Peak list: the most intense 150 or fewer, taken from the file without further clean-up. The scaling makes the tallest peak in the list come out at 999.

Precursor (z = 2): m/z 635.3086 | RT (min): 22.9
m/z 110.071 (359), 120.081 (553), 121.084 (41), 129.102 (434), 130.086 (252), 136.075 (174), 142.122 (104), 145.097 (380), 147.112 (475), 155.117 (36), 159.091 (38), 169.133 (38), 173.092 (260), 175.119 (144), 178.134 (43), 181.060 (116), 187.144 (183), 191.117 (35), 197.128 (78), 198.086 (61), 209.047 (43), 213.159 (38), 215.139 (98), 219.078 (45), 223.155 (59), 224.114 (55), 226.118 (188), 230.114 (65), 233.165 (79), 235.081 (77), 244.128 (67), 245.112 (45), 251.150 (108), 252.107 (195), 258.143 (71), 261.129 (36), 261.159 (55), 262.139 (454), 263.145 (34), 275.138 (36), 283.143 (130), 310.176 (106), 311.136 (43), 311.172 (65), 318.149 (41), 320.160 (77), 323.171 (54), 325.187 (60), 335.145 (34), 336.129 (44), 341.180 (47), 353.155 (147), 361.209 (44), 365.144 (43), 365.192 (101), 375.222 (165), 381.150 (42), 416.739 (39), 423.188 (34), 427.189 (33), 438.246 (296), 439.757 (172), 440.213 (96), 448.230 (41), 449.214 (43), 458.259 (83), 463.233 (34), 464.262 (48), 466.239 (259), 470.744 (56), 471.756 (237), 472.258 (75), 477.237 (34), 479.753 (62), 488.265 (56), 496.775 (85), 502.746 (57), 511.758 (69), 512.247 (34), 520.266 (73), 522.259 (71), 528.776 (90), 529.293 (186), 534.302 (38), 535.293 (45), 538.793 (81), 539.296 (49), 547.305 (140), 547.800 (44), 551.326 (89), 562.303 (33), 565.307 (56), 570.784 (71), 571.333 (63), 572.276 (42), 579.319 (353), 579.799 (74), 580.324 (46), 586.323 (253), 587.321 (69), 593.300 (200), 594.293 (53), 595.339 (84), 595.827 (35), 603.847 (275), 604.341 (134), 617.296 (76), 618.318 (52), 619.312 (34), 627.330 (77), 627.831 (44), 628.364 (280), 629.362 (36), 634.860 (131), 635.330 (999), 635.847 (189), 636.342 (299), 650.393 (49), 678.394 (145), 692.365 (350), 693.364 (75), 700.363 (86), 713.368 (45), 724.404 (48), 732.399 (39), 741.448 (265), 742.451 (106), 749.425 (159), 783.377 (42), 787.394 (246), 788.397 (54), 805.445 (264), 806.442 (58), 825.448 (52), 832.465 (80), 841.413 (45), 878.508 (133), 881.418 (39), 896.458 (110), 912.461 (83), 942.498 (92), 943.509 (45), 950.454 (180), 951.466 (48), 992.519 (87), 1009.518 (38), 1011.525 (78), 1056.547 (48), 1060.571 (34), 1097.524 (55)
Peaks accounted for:
ion	m/z
F immonium	120.081
y1+	147.112
y2+	262.139
y1-H2O+	129.102
a2+	145.097
b2+	173.092
y5+	586.323
y1-NH3+	130.086
y7+	787.394
y8+	950.454
Y immonium	136.075
internal-PQVD	440.213
y6+	700.363
b3+	320.160
y5+ iso1	587.321
y2-H2O+	244.128
internal-PQV	325.187
y9+	1097.524
y7+ iso1	788.397
y2-NH3+	245.112
y3+	361.209
internal-YSN	365.144
F immonium iso1	121.084
y2+ iso1	263.145
Leading candidate: TAFYSNPQVDK [99%]
Modified residues: none
Chemical formula: C57H84N14O19
Bond coverage: 8 of 10
Neutral mass: 1268.603 Da
Residues whose order the peaks leave open: T1-A2, P7-Q8

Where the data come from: The peptides result from digestion with trypsin. MS2 spectra: HCD, acquired on Q Exactive.